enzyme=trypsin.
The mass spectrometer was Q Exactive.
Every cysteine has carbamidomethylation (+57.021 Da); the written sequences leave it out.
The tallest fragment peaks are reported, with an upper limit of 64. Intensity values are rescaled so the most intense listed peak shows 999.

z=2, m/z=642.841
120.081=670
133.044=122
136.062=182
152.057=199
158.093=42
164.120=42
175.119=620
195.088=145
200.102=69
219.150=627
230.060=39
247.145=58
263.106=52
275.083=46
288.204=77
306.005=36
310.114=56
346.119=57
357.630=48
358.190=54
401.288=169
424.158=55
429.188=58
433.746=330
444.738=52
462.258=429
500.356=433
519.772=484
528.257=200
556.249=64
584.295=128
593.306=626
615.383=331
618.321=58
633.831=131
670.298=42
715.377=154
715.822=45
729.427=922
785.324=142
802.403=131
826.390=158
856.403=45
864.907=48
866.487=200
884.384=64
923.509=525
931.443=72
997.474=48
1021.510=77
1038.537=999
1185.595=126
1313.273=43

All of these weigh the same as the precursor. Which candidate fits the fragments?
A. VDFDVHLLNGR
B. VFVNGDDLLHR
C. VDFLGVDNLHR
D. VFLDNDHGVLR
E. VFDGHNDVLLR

The peptide is VFDGHNDVLLR (E). Matched b and y ion counts: 5 for A, 6 for B, 5 for C, 8 for D and 20 for E.

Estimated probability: 99%
Assigned peaks: 120.081 imm F, 158.093 y1-17, 175.119 y1, 195.088 int GH, 219.150 a2, 247.145 b2, 263.106 int FD, 288.204 y2, 310.114 int DGH, 401.288 y3, 424.158 int DGHN, 433.746 y7^2, 462.258 y8^2, 500.356 y4, 519.772 y9^2, 528.257 a5, 556.249 b5, 584.295 y10-18^2, 593.306 y10^2, 615.383 y5, 633.831 p-18^2, 670.298 b6, 729.427 y6, 785.324 b7, 856.403 a8, 866.487 y7, 884.384 b8, 923.509 y8, 997.474 b9, 1021.510 y9-17, 1038.537 y9, 1185.595 y10